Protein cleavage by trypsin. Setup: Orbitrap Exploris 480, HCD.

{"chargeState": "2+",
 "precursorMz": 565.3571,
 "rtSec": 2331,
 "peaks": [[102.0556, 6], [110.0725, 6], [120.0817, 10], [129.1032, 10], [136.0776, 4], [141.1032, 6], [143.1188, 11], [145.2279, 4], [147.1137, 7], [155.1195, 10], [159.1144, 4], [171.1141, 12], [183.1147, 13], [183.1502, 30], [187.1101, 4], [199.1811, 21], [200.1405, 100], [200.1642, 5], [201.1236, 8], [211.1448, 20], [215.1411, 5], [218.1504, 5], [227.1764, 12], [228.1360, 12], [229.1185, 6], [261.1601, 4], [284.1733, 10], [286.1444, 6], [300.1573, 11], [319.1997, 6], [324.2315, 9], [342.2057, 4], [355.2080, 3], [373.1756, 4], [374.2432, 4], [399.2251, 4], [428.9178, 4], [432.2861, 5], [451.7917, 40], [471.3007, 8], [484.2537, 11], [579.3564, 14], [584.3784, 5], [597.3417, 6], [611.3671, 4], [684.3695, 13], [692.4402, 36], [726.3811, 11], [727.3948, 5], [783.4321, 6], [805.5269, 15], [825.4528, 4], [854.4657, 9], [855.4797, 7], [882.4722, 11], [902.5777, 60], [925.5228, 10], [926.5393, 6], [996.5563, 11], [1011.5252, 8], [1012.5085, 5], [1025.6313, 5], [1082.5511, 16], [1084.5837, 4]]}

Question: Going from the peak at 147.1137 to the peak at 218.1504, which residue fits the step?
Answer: Observed difference: 71.0367. Matching residue: alanine (A). Residue mass: 71.0371.

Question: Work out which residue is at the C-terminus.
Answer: K, that is, lysine.

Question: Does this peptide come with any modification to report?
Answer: Negative.

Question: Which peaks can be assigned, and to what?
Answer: imm F (120.0817); y1-H2O+ (129.1032); y1+ (147.1137); int IP-CO (183.1502); int II-CO (199.1811); a2+ (200.1405); y2-NH3+ (201.1236); int IP (211.1448); int LT (215.1411); y2+ (218.1504); int II (227.1764); b2+ (228.1360); int IF (261.1601); y3+ (319.1997); int IPI (324.2315); y4+ (432.2861); y8++ (451.7917); int PIIF (471.3007); y5+ (579.3564); y6+ (692.4402); y7+ (805.5269); y8+ (902.5777)

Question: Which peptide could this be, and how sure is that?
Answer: NIPIIFLTAK (very strong, 99%)
Likely interfering peptide: LGLEVVAEGVELAEHK (3+, m/z 564.98): b2+ (171.1141); y2+ (284.1733); y4+ (484.2537); y5+ (597.3417); y6+ (726.3811); y7+ (825.4528); y8+ (882.4722); y10+ (1082.5511)